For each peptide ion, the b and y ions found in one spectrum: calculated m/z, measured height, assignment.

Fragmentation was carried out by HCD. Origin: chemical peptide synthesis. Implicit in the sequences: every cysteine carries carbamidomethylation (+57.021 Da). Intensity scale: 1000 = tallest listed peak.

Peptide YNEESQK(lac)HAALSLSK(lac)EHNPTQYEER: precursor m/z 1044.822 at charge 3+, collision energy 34
175.119   158 = y1
278.114   206 = b2
304.162   219 = y2
407.156   125 = b3
433.204   41 = y3
536.199   45 = b4
587.268   68 = y9 2+
596.267   111 = y4
724.326   40 = y5
751.289   29 = b6
751.847   34 = y11 2+
795.363   58 = y12 2+
825.374   68 = y6
851.905   32 = y13 2+
895.421   61 = y14 2+
922.427   1000 = y7
951.405   30 = b7
951.963   40 = y15 2+
987.482   107 = y16 2+
1023.000   122 = y17 2+
1036.469   457 = y8
1048.998   54 = b17 2+
1088.464   97 = b8
1091.530   150 = y18 2+
1106.019   65 = b18 2+
1159.501   77 = b9
1173.528   190 = y9
1191.588   41 = y19 2+
1230.539   93 = b10
1255.617   21 = y20 2+
1299.133   30 = y21 2+
1302.571   130 = y10
1343.623   60 = b11
1363.654   21 = y22 2+
1502.687   50 = y11
1589.719   90 = y12
1702.803   28 = y13
1789.835   32 = y14

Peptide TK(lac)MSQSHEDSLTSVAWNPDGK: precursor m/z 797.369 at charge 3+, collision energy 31
147.113   199 = y1
204.134   358 = y2
302.171   886 = b2
319.161   147 = y3
368.171   11 = b6 2+
416.214   1000 = y4
433.212   85 = b3
436.700   8 = b7 2+
487.241   19 = y9 2+
520.244   117 = b4
530.257   338 = y5
558.735   59 = b9 2+
602.251   126 = b10 2+
637.822   15 = y12 2+
658.793   52 = b11 2+
716.336   381 = y6
735.334   162 = b6
752.833   22 = b13 2+
787.373   848 = y7
828.387   156 = y15 2+
871.903   21 = y16 2+
872.393   53 = b7
886.442   210 = y8
935.932   35 = y17 2+
973.474   296 = y9
979.448   83 = y18 2+
1044.968   207 = y19 2+
1074.521   237 = y10
1116.463   60 = b9
1187.605   21 = y11
1203.495   147 = b10
1274.638   65 = y12
1316.579   46 = b11
1389.664   40 = y13
1504.658   19 = b13
1518.707   83 = y14
1603.727   14 = b14
1655.766   26 = y15
1742.798   17 = y16

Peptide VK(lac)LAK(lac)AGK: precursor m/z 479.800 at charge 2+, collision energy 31
147.113   651 = y1
204.134   78 = y2
275.171   182 = y3
300.192   565 = b2
342.718   13 = b5 2+
413.276   62 = b3
430.266   178 = y7 2+
475.287   98 = y4
484.313   10 = b4
546.325   364 = y5
659.409   1000 = y6
684.429   5 = b5
859.525   229 = y7

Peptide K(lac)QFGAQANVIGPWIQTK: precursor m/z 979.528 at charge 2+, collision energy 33
147.113   50 = y1
248.160   133 = y2
329.182   735 = b2
376.219   275 = y3
459.227   39 = b8 2+
476.250   305 = b3
489.303   209 = y4
533.272   62 = b4
604.309   112 = b5
675.382   35 = y5
732.367   47 = b6
772.435   411 = y6
803.405   37 = b7
829.457   1000 = y7
917.448   38 = b8
942.541   426 = y8
1016.516   73 = b9
1041.609   114 = y9
1129.600   26 = b10
1155.652   218 = y10
1186.621   17 = b11
1226.689   274 = y11
1354.748   106 = y12
1425.785   57 = y13
1482.806   178 = y14
1629.875   184 = y15

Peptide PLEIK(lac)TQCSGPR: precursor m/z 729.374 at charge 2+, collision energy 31
175.119   108 = y1
211.144   800 = b2
272.172   94 = y2
329.193   110 = y3
340.187   1000 = b3
377.721   5 = b6 2+
416.225   137 = y4
453.271   250 = b4
653.387   81 = b5
754.435   33 = b6
882.493   27 = b7
1360.689   3 = y11

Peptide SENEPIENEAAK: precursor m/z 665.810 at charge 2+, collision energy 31
147.113   211 = y1
217.082   394 = b2
218.150   71 = y2
289.187   58 = y3
331.125   263 = b3
418.230   41 = y4
436.230   214 = y8 2+
460.167   124 = b4
532.273   150 = y5
557.220   9 = b5
661.315   204 = y6
774.399   72 = y7
799.347   3 = b7
871.452   1000 = y8
913.390   4 = b8
1000.495   75 = y9
1114.537   104 = y10

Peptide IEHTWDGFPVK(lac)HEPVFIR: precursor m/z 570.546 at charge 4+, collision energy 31
175.119   662 = y1
243.134   274 = b2
288.203   114 = y2
316.200   216 = y5 2+
380.193   175 = b3
391.677   102 = b6 2+
420.188   63 = b7 2+
431.915   295 = y10 3+
435.271   433 = y3
449.251   214 = y7 2+
480.938   20 = y11 3+
481.241   218 = b4
507.249   162 = b12 3+
538.288   67 = y13 3+
542.248   14 = b9 2+
549.309   519 = y8 2+
598.843   91 = y9 2+
631.393   556 = y5
647.369   1000 = y10 2+
691.841   35 = b11 2+
720.904   105 = y11 2+
749.414   29 = y12 2+
760.435   313 = y6
839.368   524 = b7
873.418   25 = b14 2+
897.494   347 = y7
986.437   149 = b8
1097.610   176 = y8

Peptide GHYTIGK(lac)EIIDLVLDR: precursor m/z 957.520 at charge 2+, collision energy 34
175.119   296 = y1
195.088   1000 = b2
290.146   39 = y2
358.151   488 = b3
403.230   84 = y3
459.199   259 = b4
502.298   51 = y4
572.283   67 = b5
615.382   405 = y5
629.304   40 = b6
643.372   3 = y10 2+
650.333   7 = b11 2+
730.409   101 = y6
829.420   59 = b7
843.493   114 = y7
929.009   11 = y15 2+
956.578   138 = y8
958.463   167 = b8
1071.547   30 = b9
1085.620   218 = y9
1184.631   15 = b10
1285.736   125 = y10
1299.658   24 = b11
1342.758   716 = y11
1412.742   9 = b12
1455.842   235 = y12
1511.810   9 = b13
1556.889   298 = y13
1719.953   193 = y14

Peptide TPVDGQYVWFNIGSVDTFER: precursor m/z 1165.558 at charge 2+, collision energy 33
175.119   1000 = y1
199.108   592 = b2
298.176   306 = b3
413.203   245 = b4
470.225   156 = b5
552.278   660 = y4
667.305   199 = y5
910.427   695 = y8
1023.511   176 = y9
1137.553   493 = y10
1284.622   379 = y11
1470.701   848 = y12
1569.770   379 = y13

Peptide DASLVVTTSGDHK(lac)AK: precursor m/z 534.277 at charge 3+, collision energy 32
147.113   284 = y1
187.071   1000 = b2
218.150   115 = y2
274.103   689 = b3
335.680   14 = y5 2+
364.190   67 = y6 2+
387.187   269 = b4
407.706   172 = y7 2+
418.266   69 = y3
458.230   397 = y8 2+
486.256   108 = b5
508.754   953 = y9 2+
555.325   244 = y4
558.288   730 = y10 2+
585.324   69 = b6
607.822   586 = y11 2+
664.364   192 = y12 2+
670.352   139 = y5
707.880   232 = y13 2+
727.373   283 = y6
787.420   39 = b8
814.405   537 = y7
874.452   34 = b9
915.453   718 = y8
1016.501   778 = y9
1115.569   454 = y10
1214.638   33 = y11

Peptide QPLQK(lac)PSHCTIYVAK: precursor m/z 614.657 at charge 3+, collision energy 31
147.113   1000 = y1
159.113   11 = y3 2+
218.150   682 = y2
226.119   118 = b2
317.218   160 = y3
339.203   382 = b3
480.282   181 = y4
539.771   24 = y9 2+
574.779   20 = b9 2+
593.366   70 = y5
625.303   20 = b10 2+
667.377   20 = b5
688.356   31 = y11 2+
694.413   103 = y6
812.911   7 = b13 2+

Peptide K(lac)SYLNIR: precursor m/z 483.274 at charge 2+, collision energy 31
175.119   569 = y1
258.169   2 = y4 2+
288.155   209 = b2
288.203   77 = y2
383.216   7 = y6 2+
402.246   259 = y3
451.219   181 = b3
515.330   320 = y4
564.303   28 = b4
678.346   3 = b5
678.393   899 = y5
765.425   1000 = y6
791.430   15 = b6

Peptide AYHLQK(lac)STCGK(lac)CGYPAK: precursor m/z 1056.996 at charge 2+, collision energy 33
147.113   179 = y1
218.150   149 = y2
235.108   59 = b2
315.203   776 = y3
372.167   1000 = b3
478.266   83 = y4
485.251   250 = b4
535.287   105 = y5
613.309   190 = b5
813.425   231 = b6

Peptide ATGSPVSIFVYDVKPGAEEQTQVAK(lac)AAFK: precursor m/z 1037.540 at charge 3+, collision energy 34
147.113   244 = y1
173.092   243 = b2
294.181   311 = y2
365.218   263 = y3
436.255   202 = y4
513.267   140 = b6
600.299   142 = b7
636.372   214 = y5
707.409   177 = y6
823.923   369 = y15 2+
887.970   302 = y16 2+
937.505   228 = y17 2+
1038.518   694 = b20 2+
1076.550   211 = y19 2+
1199.618   341 = y21 2+
1237.610   154 = b12
1292.684   180 = y11
1299.676   192 = y23 2+
1646.838   1000 = y15